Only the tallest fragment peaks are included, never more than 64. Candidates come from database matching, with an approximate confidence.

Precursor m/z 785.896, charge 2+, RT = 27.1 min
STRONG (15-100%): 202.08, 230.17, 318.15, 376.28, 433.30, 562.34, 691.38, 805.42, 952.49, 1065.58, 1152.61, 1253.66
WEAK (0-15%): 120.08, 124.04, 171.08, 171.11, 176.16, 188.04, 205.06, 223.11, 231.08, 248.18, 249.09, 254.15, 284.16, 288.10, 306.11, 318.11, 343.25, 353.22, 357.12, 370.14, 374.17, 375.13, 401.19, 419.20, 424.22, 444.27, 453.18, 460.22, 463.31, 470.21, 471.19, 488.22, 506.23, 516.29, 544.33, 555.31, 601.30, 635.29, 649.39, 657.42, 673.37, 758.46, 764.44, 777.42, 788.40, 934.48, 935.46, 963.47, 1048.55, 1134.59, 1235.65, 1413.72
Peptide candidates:
1. IGM[Oxidation]TSLFNEEGK[TMT6plex]	fairly high
Mods: oxidation on M3 and a TMT 6/10/11-plex tag on K12
Monoisotopic mass: 1569.7911 Da
Share of listed intensity explained: 79%
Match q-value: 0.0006
Protein: Large ribosomal subunit protein uL3 (rplC, A0A1Z3W7B3)
Position in protein: 9-20
Observed mass: 1569.777 Da
Assignments: 952.49 (y6) | 805.42 (y5) | 433.30 (y2) | 562.34 (y3) | 691.38 (y4) | 1065.58 (y7) | 230.17 (intact tag) | 1152.61 (y8) | 376.28 (y1) | 1253.66 (y9) | 318.15 (b3) | 205.06 (int. GM[Oxidation]) | 488.22 (b5-H2O) | 788.40 (y5-NH3) | 249.09 (int. M[Oxidation]T) | 673.37 (y4-H2O) | 171.11 (b2) | 306.11 (int. GM[Oxidation]T) | 288.10 (int. GM[Oxidation]T-H2O) | 120.08 (imm(F)) | 544.33 (y3-H2O) | 935.46 (y6-NH3) | 254.15 (b3-CH4SO) | 231.08 (int. M[Oxidation]T-H2O) | 506.23 (b5) | 601.30 (b6-H2O) | 401.19 (b4-H2O) | 1134.59 (y8-H2O) | 1048.55 (y7-NH3) | 934.48 (y6-H2O) | 419.20 (b4) | 555.31 (b6-CH4SO) | 1235.65 (y9-H2O)

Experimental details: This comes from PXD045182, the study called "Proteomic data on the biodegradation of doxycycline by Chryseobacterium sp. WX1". The sample was taken from Chryseobacterium sp. P567. Experimental condition: strain: WX1; material: cells; time: 24 h; medium: doxycycline degradation medium. Protease: trypsin. Fragment spectra were generated by HCD and measured on Orbitrap Exploris 480.